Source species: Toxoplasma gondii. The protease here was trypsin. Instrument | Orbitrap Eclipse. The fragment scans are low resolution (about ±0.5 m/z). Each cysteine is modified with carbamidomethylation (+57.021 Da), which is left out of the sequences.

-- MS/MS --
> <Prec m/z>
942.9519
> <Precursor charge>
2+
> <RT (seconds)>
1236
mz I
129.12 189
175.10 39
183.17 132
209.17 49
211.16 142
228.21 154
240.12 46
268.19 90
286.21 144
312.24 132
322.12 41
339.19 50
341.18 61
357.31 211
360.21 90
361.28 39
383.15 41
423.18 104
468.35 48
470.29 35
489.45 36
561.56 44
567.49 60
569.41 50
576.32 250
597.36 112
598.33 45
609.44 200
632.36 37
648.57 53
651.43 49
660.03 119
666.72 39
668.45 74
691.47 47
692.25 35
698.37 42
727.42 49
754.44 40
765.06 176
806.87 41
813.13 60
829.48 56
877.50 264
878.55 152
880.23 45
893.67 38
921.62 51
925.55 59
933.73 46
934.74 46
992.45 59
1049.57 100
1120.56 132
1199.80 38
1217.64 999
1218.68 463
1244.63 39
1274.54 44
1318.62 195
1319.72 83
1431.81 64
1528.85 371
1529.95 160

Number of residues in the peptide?
Residues: 18.

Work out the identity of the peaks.
y1 = 175.10, b2-NH3 = 211.16, b2 = 228.21, y2-NH3 = 286.21, b3-H2O = 339.19, b3 = 357.31, y3 = 360.21, y4 = 489.45, b5 = 567.49, y5 = 576.32, y12 2+ = 609.44, b6-NH3 = 651.43, y13 2+ = 660.03, b6 = 668.45, y6 = 691.47, y15 2+ = 765.06, y16 2+ = 829.48, y8 = 877.50, y8 isotope = 878.55, y9 = 992.45, y10 = 1049.57, y11 = 1120.56, y12 = 1217.64, y12 isotope = 1218.68, y13 = 1318.62, y13 isotope = 1319.72, y14 = 1431.81, y15 = 1528.85, y15 isotope = 1529.95

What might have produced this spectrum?
1. VKEPLTPAGDGEDSEGQR (prob. 0.99)

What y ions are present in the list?
y1, y3, y4, y5, y6, y8, y9, y10, y11, y12, y13, y14, y15 and y16.

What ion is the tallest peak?
The ion observed at m/z 1217.64 is y12. It represents the last 12 residues (PAGDGEDSEGQR), charge 1+.

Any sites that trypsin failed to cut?
1, located after K2.